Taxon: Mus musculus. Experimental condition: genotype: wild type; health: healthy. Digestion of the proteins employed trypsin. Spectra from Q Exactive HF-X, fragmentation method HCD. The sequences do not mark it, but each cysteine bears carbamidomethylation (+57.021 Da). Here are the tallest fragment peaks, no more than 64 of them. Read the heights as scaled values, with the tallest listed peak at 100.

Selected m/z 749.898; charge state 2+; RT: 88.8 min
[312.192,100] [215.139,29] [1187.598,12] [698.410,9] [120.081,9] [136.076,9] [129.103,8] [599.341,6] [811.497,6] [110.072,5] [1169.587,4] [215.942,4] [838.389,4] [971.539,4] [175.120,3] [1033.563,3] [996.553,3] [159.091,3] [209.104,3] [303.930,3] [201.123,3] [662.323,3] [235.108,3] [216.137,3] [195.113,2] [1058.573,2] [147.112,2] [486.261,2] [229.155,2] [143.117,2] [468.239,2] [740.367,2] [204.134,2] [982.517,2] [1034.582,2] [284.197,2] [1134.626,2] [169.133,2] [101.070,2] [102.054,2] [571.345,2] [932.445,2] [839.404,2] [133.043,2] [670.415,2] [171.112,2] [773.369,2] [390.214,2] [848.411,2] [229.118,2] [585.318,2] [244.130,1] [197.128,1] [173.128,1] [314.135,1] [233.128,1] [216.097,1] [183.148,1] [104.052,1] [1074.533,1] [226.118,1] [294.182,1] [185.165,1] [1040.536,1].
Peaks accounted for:
| m/z | ion |
|---|---|
| 215.14 | y2 |
| 312.19 | y3 |
| 244.13 | b2 |
| 486.26 | b4 |
| 599.34 | b5 |
| 698.41 | b6 |
| 811.50 | b7 |
| 971.54 | b8 |
| 1058.57 | b9 |
| 1187.60 | b10 |
| 197.13 | y2-H2O |
| 294.18 | y3-H2O |
| 226.12 | b2-H2O |
| 1040.54 | b9-H2O |
| 1169.59 | b10-H2O |
| 216.14 | a2 |
| 571.35 | a5 |
| 670.42 | a6 |
| 195.11 | int(PP) |
| 201.12 | int(DL-CO) |
| 229.12 | int(DL) |
| 314.14 | int(SEP) |
| 102.05 | immonium E |
| 133.04 | immonium C(cam) |
Best hit: KDLEIVLCSEPPV
Confidence in the match: very high
Other contenders: none in contention
Modified residues: only the fixed ones
Elemental formula: C66H111N15O22S
Calculated mass: 1497.7749 Da
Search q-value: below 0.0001
Protein match: Calretinin (Calb2, Q08331)
Species: Mus musculus
Stretches of unproven order: K1-D2, L3-E4, P12-V13